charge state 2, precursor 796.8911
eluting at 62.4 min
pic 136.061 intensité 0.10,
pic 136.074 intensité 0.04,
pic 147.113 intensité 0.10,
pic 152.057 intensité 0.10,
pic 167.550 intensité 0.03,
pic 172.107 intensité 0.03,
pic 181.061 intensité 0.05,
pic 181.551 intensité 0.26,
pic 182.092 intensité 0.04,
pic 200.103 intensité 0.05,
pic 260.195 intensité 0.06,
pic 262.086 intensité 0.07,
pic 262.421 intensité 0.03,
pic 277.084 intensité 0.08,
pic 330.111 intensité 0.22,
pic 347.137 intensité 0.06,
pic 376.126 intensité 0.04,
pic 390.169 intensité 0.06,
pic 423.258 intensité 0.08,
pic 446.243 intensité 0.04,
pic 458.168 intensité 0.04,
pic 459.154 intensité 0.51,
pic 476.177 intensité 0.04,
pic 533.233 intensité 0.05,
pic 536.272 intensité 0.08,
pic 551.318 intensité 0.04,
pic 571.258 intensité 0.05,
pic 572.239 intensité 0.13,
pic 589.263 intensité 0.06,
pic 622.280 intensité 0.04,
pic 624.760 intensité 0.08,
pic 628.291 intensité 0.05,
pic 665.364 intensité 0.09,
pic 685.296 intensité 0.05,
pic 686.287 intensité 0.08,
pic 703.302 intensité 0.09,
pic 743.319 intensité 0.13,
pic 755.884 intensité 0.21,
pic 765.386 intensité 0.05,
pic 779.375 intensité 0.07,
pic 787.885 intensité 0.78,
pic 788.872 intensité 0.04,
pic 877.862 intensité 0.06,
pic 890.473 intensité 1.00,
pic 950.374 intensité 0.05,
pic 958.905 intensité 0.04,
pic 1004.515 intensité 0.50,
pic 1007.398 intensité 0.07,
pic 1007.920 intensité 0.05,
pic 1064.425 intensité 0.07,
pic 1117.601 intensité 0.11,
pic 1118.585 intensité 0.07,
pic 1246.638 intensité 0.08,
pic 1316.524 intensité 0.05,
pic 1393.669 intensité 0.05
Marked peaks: {"y7": 890.47, "precursor-H2O(2+)": 787.89, "b4-NH3": 459.15, "y8": 1004.52, "b3-NH3": 330.11, "b5-NH3": 572.24, "y9": 1117.60, "y1": 147.11, "y5": 665.36, "b6": 703.30, "y10": 1246.64, "int M(ox)E": 277.08, "y3": 423.26, "b6-NH3": 686.29, "b5": 589.26, "b3": 347.14, "y2": 260.20, "int M(ox)EL": 390.17, "b6-H2O": 685.30, "b2": 200.10, "b5-H2O": 571.26, "y11": 1393.67, "b4-H2O": 458.17, "b4": 476.18, "y4": 551.32, "b2-H2O": 182.09, "immonium Y": 136.07, "a2": 172.11}
Likeliest peptide: QAM(ox)ELNPQNQYLK, near certain
PTMs: oxidation on M3
Elemental formula: C68H109N19O23S
Monoisotopic mass: 1591.7664 Da
Error: +0.8 ppm
Bond coverage: 10 of 12
Taxon: Mus musculus
Order not shown by the fragments: Q1-A2, P7-Q8

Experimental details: Sample species: Mus musculus. Conditions of this sample: strain: immortalized bone-marrow-derived macrophages (iBMDM); material: cells; genotype: wild type; treatment: Pam3CSK4 priming then transfected Kdo2-lipid A (double stimulation); time: 6 h priming then 24 h transfection. Proteins were digested with trypsin. Mass spectrometer LTQ Orbitrap Elite, fragmentation HCD.